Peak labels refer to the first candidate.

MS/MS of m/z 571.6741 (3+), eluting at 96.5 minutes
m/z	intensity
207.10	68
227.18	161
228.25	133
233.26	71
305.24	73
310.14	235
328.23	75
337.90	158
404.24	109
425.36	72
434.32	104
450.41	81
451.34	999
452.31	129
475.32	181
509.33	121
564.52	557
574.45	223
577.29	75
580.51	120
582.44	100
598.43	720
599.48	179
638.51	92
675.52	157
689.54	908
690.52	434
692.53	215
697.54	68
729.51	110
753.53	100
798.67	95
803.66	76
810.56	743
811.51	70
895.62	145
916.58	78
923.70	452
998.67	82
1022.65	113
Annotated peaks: y1 = 451.34, y2 = 598.43, y3 = 697.54, y4 = 798.67, b1 = 404.24, b2 = 475.32, b3 = 574.45, b4 = 689.54, y1-NH3 = 434.32, y1 M+1 = 452.31, y2 M+1 = 599.48, b4 M+1 = 690.52
Candidate: [TMTpro]-VAVDPETVFK[TMTpro] (almost certain)
Modified residues: a TMTpro tag on the N-terminus and a TMTpro tag on K10; Formula: C67[13C]14H131N13[15N]4O22; Theoretical neutral mass: 1712.0006 Da; Precursor error: -0.1 ppm; Cleavages seen: 8 of 9; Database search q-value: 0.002; Stretches of unproven order: P5-E6

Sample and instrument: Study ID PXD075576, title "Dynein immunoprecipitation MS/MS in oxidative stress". Sample: Homo sapiens. Proteolysis: trypsin. MS2 spectra: HCD, acquired on Orbitrap Eclipse. Low-resolution MS/MS; allow 0.5 m/z on fragment masses.